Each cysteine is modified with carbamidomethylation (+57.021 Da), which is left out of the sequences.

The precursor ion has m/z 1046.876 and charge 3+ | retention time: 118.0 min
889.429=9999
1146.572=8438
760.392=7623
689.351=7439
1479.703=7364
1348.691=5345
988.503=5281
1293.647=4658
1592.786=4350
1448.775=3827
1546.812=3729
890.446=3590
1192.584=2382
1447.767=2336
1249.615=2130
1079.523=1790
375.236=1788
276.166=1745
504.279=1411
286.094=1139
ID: GLAQSLNEHEIGVVVLGEFTGVEAGQEVTR
Estimated confidence: 99%
Modifications: none
Elemental formula: C136H220N38O47
Share of listed intensity explained: 95%
Backbone bonds with an ion: 16 of 29
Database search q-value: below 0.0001
Measured neutral mass: 3137.606 Da
Stretches of unproven order: G1-E10, G17-E18, T20-G21, G25-Q26, T29-R30
Fragment assignments: 276.166 y2 +TR, 375.236 y3 +V, 504.279 y4 +E, 689.351 y6 +GQ, 760.392 y7 +A, 889.429 y8 +E, 988.503 y9 +V, 1146.572 y11 +TG, 1293.647 y12 +F, 1479.703 y14 +GE, 1592.786 y15 +L, 1079.523 b10, 1192.584 b11 +I, 1249.615 b12 +G, 1348.691 b13 +V, 1447.767 b14 +V, 1546.812 b15 +V, 1448.775 b14 isotope

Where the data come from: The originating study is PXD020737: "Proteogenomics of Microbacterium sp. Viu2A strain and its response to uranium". Organism: Microbacterium sp. The sample: strain: Viu2A. Digest: trypsin. MS/MS acquired on Q Exactive HF.